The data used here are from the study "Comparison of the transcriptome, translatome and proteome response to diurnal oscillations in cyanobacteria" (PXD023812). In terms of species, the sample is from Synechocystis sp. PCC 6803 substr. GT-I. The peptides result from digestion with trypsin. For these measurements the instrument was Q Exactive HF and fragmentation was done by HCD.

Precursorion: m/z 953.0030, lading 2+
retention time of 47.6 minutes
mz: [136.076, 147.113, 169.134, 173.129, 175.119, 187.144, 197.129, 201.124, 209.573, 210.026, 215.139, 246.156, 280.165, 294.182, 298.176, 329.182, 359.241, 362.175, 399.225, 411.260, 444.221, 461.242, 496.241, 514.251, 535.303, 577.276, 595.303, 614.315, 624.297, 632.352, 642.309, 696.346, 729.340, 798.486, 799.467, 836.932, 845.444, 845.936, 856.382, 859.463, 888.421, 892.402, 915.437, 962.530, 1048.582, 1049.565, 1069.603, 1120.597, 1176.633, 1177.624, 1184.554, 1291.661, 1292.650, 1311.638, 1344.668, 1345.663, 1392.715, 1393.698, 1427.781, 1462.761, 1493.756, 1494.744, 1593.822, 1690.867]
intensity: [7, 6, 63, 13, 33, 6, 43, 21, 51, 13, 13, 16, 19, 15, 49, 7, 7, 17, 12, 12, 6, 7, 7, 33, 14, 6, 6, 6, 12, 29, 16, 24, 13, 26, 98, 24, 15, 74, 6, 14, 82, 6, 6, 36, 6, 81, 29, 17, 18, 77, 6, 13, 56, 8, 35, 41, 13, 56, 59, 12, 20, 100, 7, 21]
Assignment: LTPVTTDGASYPTQ[Deamidated]LIAR
How sure: 0.90
Mods: deamidation on Q14 | Formula: C84H137N21O29 | Calculated monoisotopic mass: 1903.9891 Da | Bond coverage: 13 of 17 | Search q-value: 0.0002 | Protein: Sll0172 protein (sll0172, Q55558) | Location: 69-86 | Protein's organism: Synechocystis sp. | Stretches of unproven order: L1-T2, P12-L15
Fragment ions: y14 at 1494.74, y7 at 799.47, y9 at 1049.57, y11 at 1177.62, y16++ at 845.94, y12 at 1292.65, y13 at 1393.70, TPV internal at 298.18, b2-H2O at 197.13, y8 at 962.53, y1 at 175.12, PVTTD internal at 514.25, y16-H2O++ at 836.93, VT internal at 201.12, y16 at 1690.87, TPV-H2O internal at 280.17, y10 at 1120.60, y2 at 246.16, b3-H2O at 294.18, b2 at 215.14, VT-CO internal at 173.13, b4 at 411.26, TPVT internal at 399.23, imm Y at 136.08, y15 at 1593.82, y3 at 359.24, a2 at 187.14